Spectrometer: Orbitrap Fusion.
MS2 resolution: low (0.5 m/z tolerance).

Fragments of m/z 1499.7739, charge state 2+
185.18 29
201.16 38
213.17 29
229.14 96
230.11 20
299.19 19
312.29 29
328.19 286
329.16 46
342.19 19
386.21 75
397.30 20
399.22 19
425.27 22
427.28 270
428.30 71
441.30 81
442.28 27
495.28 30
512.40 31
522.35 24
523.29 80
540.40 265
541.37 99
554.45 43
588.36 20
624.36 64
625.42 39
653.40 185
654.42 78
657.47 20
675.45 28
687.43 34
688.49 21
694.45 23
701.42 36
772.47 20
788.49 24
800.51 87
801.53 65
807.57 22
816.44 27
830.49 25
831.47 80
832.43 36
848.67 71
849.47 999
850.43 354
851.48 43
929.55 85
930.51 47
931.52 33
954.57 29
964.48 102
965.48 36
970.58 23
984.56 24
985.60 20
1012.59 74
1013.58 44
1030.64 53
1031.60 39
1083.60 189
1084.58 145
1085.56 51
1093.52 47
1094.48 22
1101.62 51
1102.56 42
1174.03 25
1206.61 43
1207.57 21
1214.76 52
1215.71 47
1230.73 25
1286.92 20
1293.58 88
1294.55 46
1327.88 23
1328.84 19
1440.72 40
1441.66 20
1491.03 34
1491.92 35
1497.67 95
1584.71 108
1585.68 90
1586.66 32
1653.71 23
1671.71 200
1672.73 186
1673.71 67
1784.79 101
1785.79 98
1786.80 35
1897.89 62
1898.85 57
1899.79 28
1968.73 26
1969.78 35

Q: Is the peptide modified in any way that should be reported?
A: Reportable modification: yes; a heavy SILAC label on R27.

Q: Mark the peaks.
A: 185.18: y1+, 201.16: a2+, 229.14: b2+, 299.19: y2+, 328.19: b3+, 386.21: y3+, 427.28: b4+, 428.30: b4+ 13C, 512.40: a5+, 522.35: b5-H2O+, 523.29: y4+, 540.40: b5+, 541.37: b5+ 13C, 624.36: y5+, 653.40: b6+, 654.42: b6+ 13C, 772.47: a7+, 800.51: b7+, 831.47: y7-H2O+, 849.47: y7+, 850.43: y7+ 13C, 929.55: b8+, 930.51: b8+ 13C, 964.48: y8+, 965.48: y8+ 13C, 1012.59: b9-H2O+, 1030.64: b9+, 1031.60: b9+ 13C, 1083.60: b10-H2O+, 1084.58: b10-H2O+ 13C, 1093.52: y9+, 1094.48: y9+ 13C, 1101.62: b10+, 1102.56: b10+ 13C, 1206.61: y10+, 1207.57: y10+ 13C, 1214.76: b11+, 1215.71: b11+ 13C, 1293.58: y11+, 1294.55: y11+ 13C, 1327.88: b12+, 1328.84: b12+ 13C, 1440.72: y12+, 1441.66: y12+ 13C, 1497.67: y13+, 1584.71: y14+, 1585.68: y14+ 13C, 1653.71: y15-H2O+, 1671.71: y15+, 1672.73: y15+ 13C, 1784.79: y16+, 1785.79: y16+ 13C, 1897.89: y17+, 1898.85: y17+ 13C

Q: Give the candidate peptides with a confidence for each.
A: DLVVLLFETALLSSGFSLEDPQTHSNR[Label:13C(6)15N(4)] [0.99]

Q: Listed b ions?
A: b2, b3, b4, b5, b6, b7, b8, b9, b10, b11 and b12.